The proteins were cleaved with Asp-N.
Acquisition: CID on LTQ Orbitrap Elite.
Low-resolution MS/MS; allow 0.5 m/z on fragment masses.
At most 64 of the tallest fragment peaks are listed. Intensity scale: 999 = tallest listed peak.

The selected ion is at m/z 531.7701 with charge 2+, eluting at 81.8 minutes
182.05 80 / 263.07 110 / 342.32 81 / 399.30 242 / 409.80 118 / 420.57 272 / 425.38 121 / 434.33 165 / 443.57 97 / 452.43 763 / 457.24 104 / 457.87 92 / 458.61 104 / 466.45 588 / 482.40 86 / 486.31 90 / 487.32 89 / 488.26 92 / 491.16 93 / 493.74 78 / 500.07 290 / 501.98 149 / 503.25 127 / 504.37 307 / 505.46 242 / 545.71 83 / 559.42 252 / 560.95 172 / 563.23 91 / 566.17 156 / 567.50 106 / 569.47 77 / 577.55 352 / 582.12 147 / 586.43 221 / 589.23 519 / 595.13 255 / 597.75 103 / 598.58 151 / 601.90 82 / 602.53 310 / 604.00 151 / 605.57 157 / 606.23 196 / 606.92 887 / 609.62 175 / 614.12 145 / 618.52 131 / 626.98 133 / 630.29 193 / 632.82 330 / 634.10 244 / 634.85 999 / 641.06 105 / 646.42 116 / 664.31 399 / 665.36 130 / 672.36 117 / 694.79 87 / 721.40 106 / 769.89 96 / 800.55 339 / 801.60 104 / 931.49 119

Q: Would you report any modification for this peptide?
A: Yep: oxidation on M2 and carbamidomethylation on C5.

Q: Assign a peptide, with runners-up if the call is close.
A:
1. DM[Oxidation]KLC[Carbamidomethyl]GPLI [near certain, 99%]

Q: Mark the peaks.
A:
- 466.45: b8^2+
- 664.31: b5
- 800.55: y7
- 504.37: b4
- 559.42: y5
- 399.30: y4
- 665.36: b5 iso1
- 931.49: b8
- 672.36: y6
- 646.42: b5-H2O
- 263.07: b2
- 721.40: b6
- 801.60: y7 iso1
- 486.31: b4-H2O
- 342.32: y3

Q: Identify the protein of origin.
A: Saccharopine dehydrogenase [NADP(+), L-glutamate-forming] (lys9, O59711), residues 424 to 432.